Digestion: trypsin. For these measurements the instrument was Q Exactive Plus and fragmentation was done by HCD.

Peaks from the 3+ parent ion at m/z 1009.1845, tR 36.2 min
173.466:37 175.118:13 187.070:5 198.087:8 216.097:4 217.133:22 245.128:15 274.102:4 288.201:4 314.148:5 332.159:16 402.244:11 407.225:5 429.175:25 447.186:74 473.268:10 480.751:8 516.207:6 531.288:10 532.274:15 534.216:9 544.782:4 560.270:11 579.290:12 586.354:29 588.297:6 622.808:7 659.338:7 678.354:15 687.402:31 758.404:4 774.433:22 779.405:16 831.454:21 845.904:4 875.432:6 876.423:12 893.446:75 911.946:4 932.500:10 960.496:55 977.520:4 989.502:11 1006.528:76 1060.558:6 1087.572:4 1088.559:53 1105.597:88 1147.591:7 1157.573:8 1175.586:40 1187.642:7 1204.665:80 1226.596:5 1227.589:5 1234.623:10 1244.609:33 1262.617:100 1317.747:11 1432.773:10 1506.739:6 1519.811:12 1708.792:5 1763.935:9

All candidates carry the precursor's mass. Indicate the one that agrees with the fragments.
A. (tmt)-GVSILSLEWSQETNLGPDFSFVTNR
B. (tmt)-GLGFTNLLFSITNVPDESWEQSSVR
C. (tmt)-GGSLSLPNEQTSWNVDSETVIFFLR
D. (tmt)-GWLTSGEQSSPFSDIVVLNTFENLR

D fits best.

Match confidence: very high, 99%
Assigned peaks: 1262.617 b10; 1105.597 y9; 1204.665 y10; 1006.528 y8; 893.446 y7; 447.186 int PFSD; 960.496 b7; 1088.559 b8; 1175.586 b9; 1244.609 b10-H2O; 687.402 b4; 586.354 b3; 774.433 b5; 217.133 int PF-CO; 831.454 b6; 779.405 y6; 332.159 int SPF; 678.354 y5; 245.128 int PF; 175.118 y1; 876.423 y7-NH3; 1519.811 y13; 402.244 y3; 560.270 int PFSDI; 989.502 y8-NH3; 1317.747 y11; 473.268 b2; 932.500 a7; 531.288 y4; 1432.773 y12; 1234.623 a10; 1763.935 y15; 198.087 int QS-H2O; 1157.573 b9-H2O; 659.338 int PFSDIV; 1187.642 y10-NH3; 1147.591 a9; 1506.739 b12; 875.432 y7-H2O; 1060.558 a8; 314.148 int SPF-H2O; 1708.792 b14; 187.070 int GE; 288.201 y2; 216.097 int QS; 274.102 int SGE